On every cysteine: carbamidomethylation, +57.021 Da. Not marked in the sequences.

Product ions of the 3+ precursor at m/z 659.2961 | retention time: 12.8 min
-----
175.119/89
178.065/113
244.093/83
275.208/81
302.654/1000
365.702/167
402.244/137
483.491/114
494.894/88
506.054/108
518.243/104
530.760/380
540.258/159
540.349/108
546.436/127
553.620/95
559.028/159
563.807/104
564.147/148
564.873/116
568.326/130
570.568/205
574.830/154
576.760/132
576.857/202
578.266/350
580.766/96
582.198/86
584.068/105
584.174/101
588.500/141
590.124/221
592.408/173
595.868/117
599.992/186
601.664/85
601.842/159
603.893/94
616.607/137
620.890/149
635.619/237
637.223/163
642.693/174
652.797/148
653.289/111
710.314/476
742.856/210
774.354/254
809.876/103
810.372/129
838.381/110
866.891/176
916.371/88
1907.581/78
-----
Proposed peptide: AGDGGAKDEDSNEGRDGVAR - 99%
Modified residues: none
Chemical formula: C75H122N28O35
Calculated mass: 1974.8627 Da
Explained intensity: 35%
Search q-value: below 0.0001
Source protein: Oxysterol binding protein 1 (EmuJ_000869500, A0A068Y8H0)
Location: 501-520
Precursor neutral mass: 1974.866 Da
Stretches of unproven order: E9-D10, S11-E13, G14-D16, G17-A19
Assignments: y13^2 710.314 | y10^2 530.760 | y17^3 578.266 | y14^2 774.354 | y19^3 635.619 | y17^2 866.891 | y7^2 365.702 | y12^2 652.797 | y4 402.244 | y18^3 616.607 | y15^2 isotope 810.372 | prec-18^3 653.289 | y16^2 838.381 | y15^2 809.876 | y1 175.119 | b10 916.371 | b3 244.093

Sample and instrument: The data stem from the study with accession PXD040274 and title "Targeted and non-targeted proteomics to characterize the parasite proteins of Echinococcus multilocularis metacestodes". The sample analysed here came from Echinococcus multilocularis. Vesicle tissue lysed in 8 M urea, reduced, alkylated, short SDS-PAGE, lane cut into five slices, in-gel trypsin digestion; nanoLC C18 40-min gradient on Q Exactive, data-dependent top-10 label-free acquisition. Sample details: material: metacestode vesicle tissue; method: nanoLC C18, Q Exactive, data-dependent label-free. Proteins were digested with trypsin. Fragmentation used: HCD.